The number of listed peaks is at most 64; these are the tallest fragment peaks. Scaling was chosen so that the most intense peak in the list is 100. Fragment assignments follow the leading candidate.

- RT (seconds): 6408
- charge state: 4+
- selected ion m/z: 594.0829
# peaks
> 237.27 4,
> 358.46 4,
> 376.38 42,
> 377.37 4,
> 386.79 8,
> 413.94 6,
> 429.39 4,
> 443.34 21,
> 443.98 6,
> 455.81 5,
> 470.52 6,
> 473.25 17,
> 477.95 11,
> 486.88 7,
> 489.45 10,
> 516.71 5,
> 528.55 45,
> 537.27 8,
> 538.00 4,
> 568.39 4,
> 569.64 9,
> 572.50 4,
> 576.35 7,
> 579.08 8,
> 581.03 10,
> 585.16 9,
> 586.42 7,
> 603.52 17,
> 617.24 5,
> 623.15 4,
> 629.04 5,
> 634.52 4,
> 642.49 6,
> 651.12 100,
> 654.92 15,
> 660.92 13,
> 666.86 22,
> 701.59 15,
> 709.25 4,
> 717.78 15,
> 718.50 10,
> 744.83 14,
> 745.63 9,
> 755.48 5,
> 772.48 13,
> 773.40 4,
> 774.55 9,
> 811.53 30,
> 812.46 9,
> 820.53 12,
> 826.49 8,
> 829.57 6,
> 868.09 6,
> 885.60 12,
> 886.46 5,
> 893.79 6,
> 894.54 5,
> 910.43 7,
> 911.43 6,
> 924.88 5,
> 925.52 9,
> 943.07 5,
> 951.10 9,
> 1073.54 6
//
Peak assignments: 237.27 [y(2) 2+], 376.38 [y(1)], 377.37 [y(1) isotope], 473.25 [y(2) or y(9)-H2O 3+], 486.88 [y(6) 2+], 569.64 [b(3)], 701.59 [b(10) 2+], 717.78 [y(9) 2+], 755.48 [b(5)], 774.55 [y(10) 2+], 811.53 [b(12)-H2O 2+], 820.53 [b(12) 2+], 826.49 [b(6)]
Candidate: (+229.16)-LILADALC(+125.05)YAHTFNPK(+229.16) [0.99]
Modified residues: a TMT 6/10/11-plex tag on the N-terminus, N-ethylmaleimide on C8 and a TMT 6/10/11-plex tag on K16; Theoretical neutral mass: 2372.2968 Da; Matched intensity: 25%; Cleavages seen: 8 of 15; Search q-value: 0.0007; Protein match: Cytosol aminopeptidase (Lap3, Q9CPY7); Residues: 369-384; Measured neutral mass: 2372.302 Da

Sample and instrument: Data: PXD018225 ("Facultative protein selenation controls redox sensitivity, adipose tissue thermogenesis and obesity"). The sample derives from Mus musculus. The sample was digested using trypsin. Acquisition: CID on LTQ Orbitrap Velos. The fragment scans are low resolution (about ±0.5 m/z).